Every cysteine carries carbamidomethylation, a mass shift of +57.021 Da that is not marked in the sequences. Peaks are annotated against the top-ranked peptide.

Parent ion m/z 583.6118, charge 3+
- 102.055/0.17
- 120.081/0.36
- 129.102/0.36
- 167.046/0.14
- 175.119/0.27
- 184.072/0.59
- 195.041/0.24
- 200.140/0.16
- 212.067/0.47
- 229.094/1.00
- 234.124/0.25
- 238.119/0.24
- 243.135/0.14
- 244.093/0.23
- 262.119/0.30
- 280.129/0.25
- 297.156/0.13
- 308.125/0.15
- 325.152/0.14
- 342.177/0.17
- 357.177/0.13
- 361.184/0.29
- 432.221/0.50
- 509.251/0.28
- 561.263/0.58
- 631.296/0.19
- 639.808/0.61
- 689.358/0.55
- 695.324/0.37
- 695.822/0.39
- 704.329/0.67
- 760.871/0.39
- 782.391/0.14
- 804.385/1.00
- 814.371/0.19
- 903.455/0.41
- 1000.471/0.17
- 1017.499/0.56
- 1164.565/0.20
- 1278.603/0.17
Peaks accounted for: {"175.119": "y(1)+ +R", "361.184": "y(3)+ +GE", "432.221": "y(4)+ +A", "561.263": "y(5)+ +E", "689.358": "y(6)+ +K", "804.385": "y(7)+ +D", "903.455": "y(8)+ +V", "1017.499": "y(9)+ +N", "509.251": "y(9)++", "1164.565": "y(10)+ +F", "1278.603": "y(11)+ +N", "639.808": "y(11)++", "704.329": "y(12)++ +E", "760.871": "y(13)++ +L", "229.094": "b(2)+ +NN", "342.177": "b(3)+ +L", "1000.471": "y(9)-NH3+", "631.296": "y(11)-NH3++", "695.324": "y(12)-H2O++", "695.822": "y(12)-NH3++", "212.067": "b(2)-NH3+", "325.152": "b(3)-NH3+", "234.124": "int NF-CO", "243.135": "int LE", "244.093": "int EN", "262.119": "int NF", "357.177": "int NLE", "102.055": "E immonium", "120.081": "F immonium"}
Candidates:
  NNLENFNVDKEAGER: 0.99
PTMs: none
Theoretical neutral mass: 1747.8125 Da
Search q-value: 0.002
Protein match: Glycogen [starch] synthase, muscle (GYS1, P13807)
Measured neutral mass: 1747.814 Da
Termini: one end was not made by the enzyme

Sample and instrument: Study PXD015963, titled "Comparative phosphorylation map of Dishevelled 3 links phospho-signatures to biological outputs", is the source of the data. Biological source: Homo sapiens. Peptides were generated by digestion with trypsin. Peptides were fragmented with HCD and the spectra were recorded on LTQ Orbitrap Elite.